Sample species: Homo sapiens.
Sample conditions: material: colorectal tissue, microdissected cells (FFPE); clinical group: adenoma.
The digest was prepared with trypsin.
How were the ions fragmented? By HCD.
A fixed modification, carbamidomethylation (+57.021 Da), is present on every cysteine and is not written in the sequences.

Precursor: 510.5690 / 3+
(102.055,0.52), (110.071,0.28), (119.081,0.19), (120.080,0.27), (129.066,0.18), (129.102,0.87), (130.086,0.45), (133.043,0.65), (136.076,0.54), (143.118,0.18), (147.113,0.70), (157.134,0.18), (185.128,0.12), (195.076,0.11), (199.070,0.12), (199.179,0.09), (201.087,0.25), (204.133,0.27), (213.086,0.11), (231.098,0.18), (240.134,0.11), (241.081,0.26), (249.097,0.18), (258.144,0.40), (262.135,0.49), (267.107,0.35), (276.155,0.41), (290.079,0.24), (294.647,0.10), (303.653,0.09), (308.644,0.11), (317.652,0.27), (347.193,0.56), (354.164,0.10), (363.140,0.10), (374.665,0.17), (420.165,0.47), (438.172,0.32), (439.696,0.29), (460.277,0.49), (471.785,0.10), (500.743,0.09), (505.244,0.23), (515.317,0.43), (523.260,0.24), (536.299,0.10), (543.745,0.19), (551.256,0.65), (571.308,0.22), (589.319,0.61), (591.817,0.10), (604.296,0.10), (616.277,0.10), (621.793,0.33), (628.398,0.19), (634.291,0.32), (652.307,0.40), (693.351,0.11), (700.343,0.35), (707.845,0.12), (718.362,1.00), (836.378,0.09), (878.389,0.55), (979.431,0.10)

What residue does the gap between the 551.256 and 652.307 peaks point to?
A residue mass of 101.048, that of threonine (T), matches the observed gap of 101.051.

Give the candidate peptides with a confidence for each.
EHNGLTCEELAEK
Estimated probability: 0.99

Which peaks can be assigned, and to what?
102.055 (a1), 110.071 (Imm-H), 129.102 (y1-H2O), 130.086 (y1-NH3), 133.043 (Imm-C(cam)), 147.113 (y1), 157.134 (internal-LA-CO), 185.128 (internal-LA), 201.087 (internal-AE), 249.097 (b2-H2O), 258.144 (y2-H2O), 267.107 (b2), 276.155 (y2), 290.079 (internal-CE), 317.652 (b6-H2O(2+)), 347.193 (y3), 363.140 (b3-H2O), 420.165 (b4-H2O), 438.172 (b4), 439.696 (y7(2+)), 460.277 (y4), 523.260 (a5), 551.256 (b5), 571.308 (y5-H2O), 589.319 (y5), 634.291 (b6-H2O), 652.307 (b6), 700.343 (y6-H2O), 718.362 (y6), 878.389 (y7), 979.431 (y8)

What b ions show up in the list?
b2, b4, b5 and b6.

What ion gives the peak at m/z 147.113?
m/z 147.113 is y1: the last residue (K), charge 1+.